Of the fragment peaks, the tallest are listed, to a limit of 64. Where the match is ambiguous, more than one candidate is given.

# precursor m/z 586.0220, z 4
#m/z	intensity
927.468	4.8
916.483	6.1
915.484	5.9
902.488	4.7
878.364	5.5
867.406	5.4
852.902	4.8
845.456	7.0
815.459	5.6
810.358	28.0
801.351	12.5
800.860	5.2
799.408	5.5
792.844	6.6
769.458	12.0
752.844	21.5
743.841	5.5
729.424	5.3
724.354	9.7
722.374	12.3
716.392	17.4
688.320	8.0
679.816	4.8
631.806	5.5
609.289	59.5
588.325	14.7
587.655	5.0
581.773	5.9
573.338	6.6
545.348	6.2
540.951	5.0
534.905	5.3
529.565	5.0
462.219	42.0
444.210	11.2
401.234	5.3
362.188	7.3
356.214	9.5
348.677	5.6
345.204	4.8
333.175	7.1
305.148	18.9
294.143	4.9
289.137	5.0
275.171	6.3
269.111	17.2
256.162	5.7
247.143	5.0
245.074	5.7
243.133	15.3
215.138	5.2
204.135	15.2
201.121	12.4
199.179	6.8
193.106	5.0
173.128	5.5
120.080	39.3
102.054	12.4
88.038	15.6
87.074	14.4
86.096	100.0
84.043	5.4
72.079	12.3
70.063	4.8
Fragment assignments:
* 204.14 = y2 +GK
* 333.18 = y3 +E
* 462.22 = y4 +E
* 609.29 = y5 +F
* 305.15 = y5²⁺
* 722.37 = y6 +L
* 581.77 = b10²⁺
* 688.32 = b12²⁺ +VN
* 752.84 = b13²⁺ +E
* 810.36 = b14²⁺ +D
* 444.21 = y4-H2O
* 289.14 = b5-H2O²⁺
* 724.35 = b6-H2O
* 679.82 = b12-NH3²⁺
* 743.84 = b13-H2O²⁺
* 801.35 = b14-H2O²⁺
* 102.05 = a1
* 70.06 = immonium P
* 72.08 = immonium V
* 84.04 = immonium E-H2O
* 86.10 = immonium L/I
* 88.04 = immonium D
* 120.08 = immonium F
Peptide call: EQHVTFPAHDVNEDLFEEGK
Probability: 90%
Competing matches: -
PTMs: none | Monoisotopic mass: 2340.0659 Da | Precursor error: -3.0 ppm | Share of listed intensity explained: 61% | Source protein: Glutamine synthetase (glnA, G4T2S0) | Protein positions: 29-48 | Order taken from the database: E1-D10, V11-N12, G19-K20

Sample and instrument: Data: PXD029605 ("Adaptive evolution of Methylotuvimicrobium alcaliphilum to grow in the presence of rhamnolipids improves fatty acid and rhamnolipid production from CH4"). In terms of species, the sample is from Methylotuvimicrobium alcaliphilum 20Z. The study asks how a Methylotuvimicrobium alcaliphilum strain adapted by laboratory evolution to tolerate rhamnolipids differs from its parent when grown on methane without rhamnolipids. The wild-type and adapted (DASS) strains were grown in triplicate in Pi medium under methane–air, and cells were harvested at 24 and 48 h for whole-proteome analysis. Proteomic results were combined with metabolite and fatty acid measurements. Sample details: material: cells; medium: Pi medium with methane. The protein sample was treated with trypsin for digestion. The data come from 6550 iFunnel Q-TOF LC/MS.